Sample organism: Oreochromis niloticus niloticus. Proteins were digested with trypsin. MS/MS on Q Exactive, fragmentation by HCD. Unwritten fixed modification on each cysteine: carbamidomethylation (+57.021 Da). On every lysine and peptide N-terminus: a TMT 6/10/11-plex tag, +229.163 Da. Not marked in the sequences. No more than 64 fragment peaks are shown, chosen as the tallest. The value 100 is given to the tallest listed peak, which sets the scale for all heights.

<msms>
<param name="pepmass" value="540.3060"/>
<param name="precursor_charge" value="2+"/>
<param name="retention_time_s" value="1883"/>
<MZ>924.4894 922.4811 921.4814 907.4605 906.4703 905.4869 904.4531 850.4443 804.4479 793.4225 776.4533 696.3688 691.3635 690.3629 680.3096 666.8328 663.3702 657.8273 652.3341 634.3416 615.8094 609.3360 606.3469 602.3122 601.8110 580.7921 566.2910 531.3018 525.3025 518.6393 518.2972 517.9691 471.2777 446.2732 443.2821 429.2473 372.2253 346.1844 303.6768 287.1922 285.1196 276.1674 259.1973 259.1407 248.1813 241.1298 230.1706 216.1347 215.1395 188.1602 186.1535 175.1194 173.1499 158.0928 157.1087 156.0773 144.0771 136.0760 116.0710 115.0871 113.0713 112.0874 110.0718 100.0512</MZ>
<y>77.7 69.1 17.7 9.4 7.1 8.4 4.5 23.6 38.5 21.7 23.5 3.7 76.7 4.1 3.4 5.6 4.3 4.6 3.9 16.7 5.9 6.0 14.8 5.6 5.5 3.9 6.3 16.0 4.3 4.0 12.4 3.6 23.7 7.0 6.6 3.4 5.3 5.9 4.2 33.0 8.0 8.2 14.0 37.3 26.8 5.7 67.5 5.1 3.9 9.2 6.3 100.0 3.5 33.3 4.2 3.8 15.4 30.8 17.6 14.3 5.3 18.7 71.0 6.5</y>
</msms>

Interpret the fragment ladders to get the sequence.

Taking the precursor at m/z 540.3060 with its charge of 2+, we get a neutral mass of 1078.597 Da.

We read the y series from the C-terminus, starting from water plus a proton (19.018):
y1 175.1194: +156.1016 = R
y2 276.1674: +101.0480 = T
y4 446.2732: +170.1058 = a gap, perhaps A + V, or G + L/I
y5 609.3360: +163.0628 = Y
y6 696.3688: +87.0328 = S
y7 793.4225: +97.0537 = P
Gap from the last y ion to MH+: 286.18 = G with the terminal +229.16

b series, reading in from the N-terminus, initial value a proton (1.007):
b1 287.1922: +286.1849 = G with the terminal +229.16
b3 471.2777: +184.0855 = a gap, perhaps P + S
b4 634.3416: +163.0639 = Y
b5 691.3635: +57.0219 = G
b6 804.4479: +113.0844 = L/I
b7 905.4869: +101.0390 = T
The gap from the last b ion to the whole peptide (MH+, less water) is 156.11, which corresponds to R

Match: GPSYGLTR, calculated mass 1078.597 Da. The masses do not tell L from I, so that choice is not read from the ladders.

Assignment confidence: 99%
Explained peaks: R-NH3 immonium = 112.0874, Y immonium = 136.0760, y1-H2O = 157.1087, y1-NH3 = 158.0928, y1 = 175.1194, LT internal = 215.1395, whole tag = 230.1706, y2-NH3 = 259.1407, a1 = 259.1973, y2 = 276.1674, b1 = 287.1922, y3-NH3 = 372.2253, y4-NH3 = 429.2473, a3 = 443.2821, y4 = 446.2732, b3 = 471.2777, parent-H2O 2+ = 531.3018, a4 = 606.3469, y5 = 609.3360, b4 = 634.3416, a5 = 663.3702, b5 = 691.3635, y6 = 696.3688, a6 = 776.4533, y7 = 793.4225, b6 = 804.4479, b7 = 905.4869